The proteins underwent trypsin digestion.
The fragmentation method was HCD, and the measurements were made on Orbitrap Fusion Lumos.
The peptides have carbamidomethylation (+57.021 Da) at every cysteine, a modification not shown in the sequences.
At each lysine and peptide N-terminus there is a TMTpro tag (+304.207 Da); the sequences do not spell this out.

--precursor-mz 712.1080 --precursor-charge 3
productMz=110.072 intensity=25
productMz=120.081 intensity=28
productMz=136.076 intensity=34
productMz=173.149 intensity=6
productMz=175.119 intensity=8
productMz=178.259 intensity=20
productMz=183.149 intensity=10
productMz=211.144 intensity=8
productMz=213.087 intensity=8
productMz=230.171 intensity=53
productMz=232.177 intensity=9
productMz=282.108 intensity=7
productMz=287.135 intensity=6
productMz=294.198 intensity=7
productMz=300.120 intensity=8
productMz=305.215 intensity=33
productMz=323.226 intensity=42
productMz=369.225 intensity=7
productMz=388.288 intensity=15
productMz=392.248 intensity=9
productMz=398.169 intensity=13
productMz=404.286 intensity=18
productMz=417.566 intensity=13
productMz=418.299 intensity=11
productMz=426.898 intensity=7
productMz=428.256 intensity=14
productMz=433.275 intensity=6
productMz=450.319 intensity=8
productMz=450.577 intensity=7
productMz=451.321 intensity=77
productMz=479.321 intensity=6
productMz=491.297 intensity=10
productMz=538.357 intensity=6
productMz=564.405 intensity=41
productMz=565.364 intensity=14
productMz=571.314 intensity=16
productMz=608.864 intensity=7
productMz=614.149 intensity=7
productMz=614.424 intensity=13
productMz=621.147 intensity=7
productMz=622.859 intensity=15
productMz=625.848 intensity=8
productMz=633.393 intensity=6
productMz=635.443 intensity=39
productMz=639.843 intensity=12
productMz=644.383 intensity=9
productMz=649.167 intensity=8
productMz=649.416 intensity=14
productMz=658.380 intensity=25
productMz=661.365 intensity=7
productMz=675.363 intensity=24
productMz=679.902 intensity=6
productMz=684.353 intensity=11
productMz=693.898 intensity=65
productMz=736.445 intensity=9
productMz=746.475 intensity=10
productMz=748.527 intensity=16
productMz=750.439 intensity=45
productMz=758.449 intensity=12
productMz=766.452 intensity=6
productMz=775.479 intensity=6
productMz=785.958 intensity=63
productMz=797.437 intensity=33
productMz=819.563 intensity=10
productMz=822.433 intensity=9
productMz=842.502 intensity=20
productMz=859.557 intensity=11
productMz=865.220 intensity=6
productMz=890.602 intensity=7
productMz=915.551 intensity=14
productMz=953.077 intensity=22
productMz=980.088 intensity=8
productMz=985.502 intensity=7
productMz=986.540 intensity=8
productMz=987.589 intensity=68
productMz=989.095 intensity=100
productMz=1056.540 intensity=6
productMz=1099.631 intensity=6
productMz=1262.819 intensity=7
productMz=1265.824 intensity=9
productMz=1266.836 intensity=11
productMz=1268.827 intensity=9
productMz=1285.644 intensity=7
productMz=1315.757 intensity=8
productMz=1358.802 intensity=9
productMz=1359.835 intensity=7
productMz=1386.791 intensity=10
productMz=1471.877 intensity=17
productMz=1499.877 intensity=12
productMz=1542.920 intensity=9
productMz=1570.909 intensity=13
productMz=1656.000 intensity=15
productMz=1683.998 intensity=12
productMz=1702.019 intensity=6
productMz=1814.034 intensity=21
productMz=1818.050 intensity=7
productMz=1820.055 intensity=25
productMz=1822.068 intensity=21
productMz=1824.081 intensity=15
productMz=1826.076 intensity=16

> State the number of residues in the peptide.
Length: 14 residues.

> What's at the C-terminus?
K (lysine).

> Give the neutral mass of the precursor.
The calculation (m/z − 1.00728) × 3 returns 2133.302 Da.

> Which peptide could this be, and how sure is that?
SINRPMLQAAIALK
Posterior probability: 0.99

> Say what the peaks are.
cleaved tag	305.215
b1	392.248
b5-NH3^2	428.256
y1	451.321
y2	564.405
b8^2	622.859
y3	635.443
b9^2	658.380
b10^2	693.898
y4	748.527
b11^2	750.439
b4-NH3	758.449
b4	775.479
b12^2	785.958
y5	819.563
b13^2	842.502
y6	890.602
b6-NH3	986.540
b7-NH3	1099.631
b9	1315.757
a10	1358.802
y10	1359.835
b10	1386.791
a11	1471.877
b11	1499.877
a12	1542.920
b12	1570.909
a13	1656.000
b13	1683.998

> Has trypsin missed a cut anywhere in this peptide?
There are none.

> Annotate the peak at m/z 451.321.
m/z 451.321 = y1; the last residue (K), charge 1+.

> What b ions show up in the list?
b1, b4, b8, b9, b10, b11, b12 and b13.